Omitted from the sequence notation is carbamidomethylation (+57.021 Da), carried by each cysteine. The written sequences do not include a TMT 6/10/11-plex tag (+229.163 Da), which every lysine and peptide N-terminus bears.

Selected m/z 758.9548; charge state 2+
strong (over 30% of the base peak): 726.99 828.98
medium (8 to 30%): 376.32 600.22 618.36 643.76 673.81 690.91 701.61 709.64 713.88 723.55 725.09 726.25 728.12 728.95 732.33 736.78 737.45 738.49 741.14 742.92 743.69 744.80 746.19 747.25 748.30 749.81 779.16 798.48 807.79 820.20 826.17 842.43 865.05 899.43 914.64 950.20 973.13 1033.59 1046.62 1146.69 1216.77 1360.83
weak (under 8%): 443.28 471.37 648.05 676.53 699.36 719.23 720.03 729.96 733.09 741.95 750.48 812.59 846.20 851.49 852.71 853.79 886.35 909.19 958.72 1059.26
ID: AGIFTGGSLLPVR
Reliability: 0.99
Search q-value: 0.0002; Observed mass: 1515.895 Da; Residues whose order the peaks leave open: G2-I3, G6-L9, P11-R13
Marked peaks: 798.48 [y8] | 899.43 [y9 +T] | 1046.62 [y10 +F] | 1216.77 [y12 +GI] | 471.37 [b3 +AGI] | 618.36 [b4 +F] | 1033.59 [b9] | 1146.69 [b10 +L] | 443.28 [a3]

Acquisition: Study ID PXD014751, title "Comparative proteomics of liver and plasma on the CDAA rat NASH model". The sample was taken from Rattus norvegicus. The sample: strain: Han Wistar (RjHan:WI); time: 12 weeks on diet; diet: CDAA and CSAA animals mixed in one TMT plex. Proteolysis was carried out with trypsin. Fragmentation by CID; spectra measured on Orbitrap Fusion Lumos. Fragment m/z values are accurate only to about 0.5.